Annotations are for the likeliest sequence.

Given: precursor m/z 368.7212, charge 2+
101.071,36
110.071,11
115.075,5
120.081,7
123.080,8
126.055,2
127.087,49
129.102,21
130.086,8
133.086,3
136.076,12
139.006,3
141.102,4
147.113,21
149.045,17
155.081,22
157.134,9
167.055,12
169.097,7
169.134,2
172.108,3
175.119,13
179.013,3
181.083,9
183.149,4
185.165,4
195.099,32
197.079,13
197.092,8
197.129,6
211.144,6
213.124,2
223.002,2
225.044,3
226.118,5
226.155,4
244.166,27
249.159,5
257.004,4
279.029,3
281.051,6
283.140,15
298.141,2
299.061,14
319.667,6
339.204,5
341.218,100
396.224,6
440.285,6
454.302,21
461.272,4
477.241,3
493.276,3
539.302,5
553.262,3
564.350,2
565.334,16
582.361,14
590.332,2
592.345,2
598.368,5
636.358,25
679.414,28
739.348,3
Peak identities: {"101.071": "immonium Q", "127.087": "a2", "129.102": "y1-H2O", "130.086": "y1-NH3", "147.113": "y1", "155.081": "b2", "183.149": "internal LP-CO", "211.144": "internal LP", "226.118": "internal PQ", "226.155": "y2-H2O", "244.166": "y2", "283.140": "b3", "339.204": "internal PQL", "341.218": "y3", "396.224": "b4", "454.302": "y4", "493.276": "b5", "565.334": "y5-NH3", "582.361": "y5", "590.332": "b6", "679.414": "y6"}
Possible identities:
- GPQLPPK (90%)
Modifications: none | Elemental formula: C34H57N9O9 | Calculated monoisotopic mass: 735.4279 Da | Precursor mass error: -0.1 ppm | Share of listed intensity explained: 58% | Backbone bonds with an ion: 6 of 6 | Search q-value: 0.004 | Order not fixed by the main ion series: none

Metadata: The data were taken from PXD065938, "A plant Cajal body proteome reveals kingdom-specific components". This one is from Nicotiana benthamiana. Sample conditions: material: leaf nuclear fractions and isolated Cajal bodies; extract: fluorescence-activated sorted nuclei and particles, crosslink reversed; method: label-free, Orbitrap Exploris 480, top20 HCD; pooled peak list. Digestion of the proteins employed trypsin. Fragment m/z values are singly charged equivalents where a charge could be assigned, and as recorded otherwise.